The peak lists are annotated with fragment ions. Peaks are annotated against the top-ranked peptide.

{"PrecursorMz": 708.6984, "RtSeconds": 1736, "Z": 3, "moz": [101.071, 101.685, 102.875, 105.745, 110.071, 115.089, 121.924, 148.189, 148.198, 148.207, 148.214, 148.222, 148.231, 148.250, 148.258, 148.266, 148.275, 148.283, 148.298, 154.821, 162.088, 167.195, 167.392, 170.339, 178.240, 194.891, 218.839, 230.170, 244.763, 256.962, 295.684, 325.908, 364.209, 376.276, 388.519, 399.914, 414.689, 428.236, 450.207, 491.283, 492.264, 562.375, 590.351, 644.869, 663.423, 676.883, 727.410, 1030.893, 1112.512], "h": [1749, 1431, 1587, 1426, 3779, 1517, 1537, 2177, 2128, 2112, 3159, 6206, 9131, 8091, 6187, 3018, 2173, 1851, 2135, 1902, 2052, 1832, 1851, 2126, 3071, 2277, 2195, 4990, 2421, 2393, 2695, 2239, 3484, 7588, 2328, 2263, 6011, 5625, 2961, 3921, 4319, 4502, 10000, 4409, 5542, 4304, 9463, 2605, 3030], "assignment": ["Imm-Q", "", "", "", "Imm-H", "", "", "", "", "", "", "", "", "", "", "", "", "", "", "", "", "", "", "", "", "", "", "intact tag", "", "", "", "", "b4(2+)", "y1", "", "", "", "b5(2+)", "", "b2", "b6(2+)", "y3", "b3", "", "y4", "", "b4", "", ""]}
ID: (+229.16)-FNVHQQSEM(+15.99)DTSVK(+229.16)
Match probability: 99%
Chemical formula: C85[13C]8H148N22[15N]2O30S
Monoisotopic mass: 2123.0723 Da
Error: +0.5 ppm
Cleavages seen: 8 of 13
Source protein: Integrin subunit alpha V (ITGAV, A0ABI7YCS4)
Location: 728-741
Protein's organism: Felis catus
Precursor neutral mass: 2123.073 Da

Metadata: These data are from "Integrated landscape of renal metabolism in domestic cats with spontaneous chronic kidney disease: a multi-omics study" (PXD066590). Sample: Felis catus. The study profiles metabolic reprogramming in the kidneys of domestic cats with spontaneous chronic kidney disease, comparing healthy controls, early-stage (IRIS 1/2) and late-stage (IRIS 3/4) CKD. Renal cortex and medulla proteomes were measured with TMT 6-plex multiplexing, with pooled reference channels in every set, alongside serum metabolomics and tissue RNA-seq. Sample details: material: kidney medulla. Peptides were generated by digestion with trypsin. Mass spectrometer: Orbitrap Fusion Lumos.